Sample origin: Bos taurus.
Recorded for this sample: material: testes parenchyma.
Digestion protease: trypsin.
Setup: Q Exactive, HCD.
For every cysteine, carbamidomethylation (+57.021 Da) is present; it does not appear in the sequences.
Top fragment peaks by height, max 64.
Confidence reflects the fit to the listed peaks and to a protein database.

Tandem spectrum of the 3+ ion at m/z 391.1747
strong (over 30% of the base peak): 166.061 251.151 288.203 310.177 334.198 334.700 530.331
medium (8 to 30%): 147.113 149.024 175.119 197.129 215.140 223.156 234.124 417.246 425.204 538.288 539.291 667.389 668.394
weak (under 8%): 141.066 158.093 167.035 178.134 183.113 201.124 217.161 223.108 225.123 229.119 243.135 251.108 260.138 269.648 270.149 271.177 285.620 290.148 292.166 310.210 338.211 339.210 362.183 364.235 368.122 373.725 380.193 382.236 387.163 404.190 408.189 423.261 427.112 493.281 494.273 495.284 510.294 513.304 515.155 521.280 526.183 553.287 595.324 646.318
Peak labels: 147.113: y1, 423.261: y3, 510.294: y4, 368.122: b3, 515.155: b4
First choice: DHDM(+15.99)FSYIK
ID confidence: 85%
Runners-up: DHDM(+15.99)FSIYK, 5%
Two adjacent residues could be the other way round.
Calculated monoisotopic mass: 1170.5016 Da | Matched intensity: 3% | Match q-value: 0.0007 | From protein: NADH dehydrogenase [ubiquinone] 1 subunit C2 (NDUFC2, Q02827) | Taxon: Bos taurus | Order taken from the database: D1-D3, Y7-I8